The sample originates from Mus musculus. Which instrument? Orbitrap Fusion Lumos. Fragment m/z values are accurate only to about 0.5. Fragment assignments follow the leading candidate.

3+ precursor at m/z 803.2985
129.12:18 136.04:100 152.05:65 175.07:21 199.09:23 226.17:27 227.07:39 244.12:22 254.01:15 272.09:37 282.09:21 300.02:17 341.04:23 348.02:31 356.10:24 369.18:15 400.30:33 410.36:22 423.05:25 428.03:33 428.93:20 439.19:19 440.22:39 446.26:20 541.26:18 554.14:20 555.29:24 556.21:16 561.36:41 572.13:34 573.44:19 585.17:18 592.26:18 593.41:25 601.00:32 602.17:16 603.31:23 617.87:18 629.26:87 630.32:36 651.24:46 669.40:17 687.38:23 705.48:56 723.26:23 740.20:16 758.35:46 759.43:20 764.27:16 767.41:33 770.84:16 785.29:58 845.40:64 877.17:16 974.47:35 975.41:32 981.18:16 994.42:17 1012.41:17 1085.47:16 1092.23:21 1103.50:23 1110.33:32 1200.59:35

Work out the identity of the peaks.
y2 = 244.12, y3 = 400.30, y5 = 572.13, y6 = 629.26, y7 = 758.35, y8 = 845.40, y9 = 974.47, y10 = 1103.50, y11 = 1200.59, y11^2+ = 601.00, y1-H2O = 129.12, y2-H2O = 226.17, y5-NH3 = 555.29, y10-H2O = 1085.47, b4-H3PO4 = 428.03, b9-H3PO4 = 1110.33, prec-H3PO4^3+ = 770.84, y6 iso1 = 630.32, y7 iso1 = 759.43

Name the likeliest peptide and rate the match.
#1 S[Phospho]DNEKT[Phospho]DEEPEESEGGDRPK: 0.99

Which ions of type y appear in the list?
y2, y3, y5, y6, y7, y8, y9, y10 and y11.

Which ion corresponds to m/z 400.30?
What appears at m/z 400.30 is y3, namely the last 3 residues (RPK), charge 1+.